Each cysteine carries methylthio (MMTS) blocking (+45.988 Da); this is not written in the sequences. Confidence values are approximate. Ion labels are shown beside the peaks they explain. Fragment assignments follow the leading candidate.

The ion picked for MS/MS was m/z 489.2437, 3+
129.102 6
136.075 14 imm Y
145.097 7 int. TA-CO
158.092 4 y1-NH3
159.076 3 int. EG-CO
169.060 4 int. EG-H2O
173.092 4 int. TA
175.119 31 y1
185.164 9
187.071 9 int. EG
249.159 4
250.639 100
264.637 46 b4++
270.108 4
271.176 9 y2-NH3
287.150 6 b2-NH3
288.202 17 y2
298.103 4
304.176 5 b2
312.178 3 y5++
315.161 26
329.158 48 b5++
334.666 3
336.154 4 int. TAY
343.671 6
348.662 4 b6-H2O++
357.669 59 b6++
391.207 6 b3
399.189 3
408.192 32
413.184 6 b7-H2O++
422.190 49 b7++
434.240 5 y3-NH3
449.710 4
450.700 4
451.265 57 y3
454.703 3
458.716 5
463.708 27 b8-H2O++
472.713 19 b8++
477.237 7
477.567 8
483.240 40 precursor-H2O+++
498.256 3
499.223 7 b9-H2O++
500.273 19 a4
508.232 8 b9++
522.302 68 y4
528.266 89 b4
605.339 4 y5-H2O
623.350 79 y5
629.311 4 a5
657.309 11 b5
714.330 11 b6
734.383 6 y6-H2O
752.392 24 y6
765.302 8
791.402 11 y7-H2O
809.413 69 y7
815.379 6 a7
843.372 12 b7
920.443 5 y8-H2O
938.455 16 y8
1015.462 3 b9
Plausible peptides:
  FRSHEGETAYIR - 99%
Modifications: none
Formula: C64H96N20O20
Calculated mass: 1464.7110 Da
Bonds covered: 10 of 11
Taxon: Homo sapiens
Precursor neutral mass: 1464.709 Da

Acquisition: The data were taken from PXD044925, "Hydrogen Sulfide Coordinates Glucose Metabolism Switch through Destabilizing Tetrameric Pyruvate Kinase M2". The specimen is from Homo sapiens. NaHS (100 nM, 30 min) then MMTS; anti-PKM2 immunoprecipitation; on-bead IAM alkylation, Lys-C/trypsin digestion, C18 desalting; nanoLC C18 BEH, Orbitrap Elite DDA top15 HCD with targeted inclusion list. Experimental condition: strain: MDA-MB-231; material: cell lysate; treatment: sodium hydrosulfide (NaHS); dose: 100 nM for 30 min; extract: anti-PKM2 immunoprecipitation. The digesting enzyme was trypsin. The data were collected using HCD fragmentation.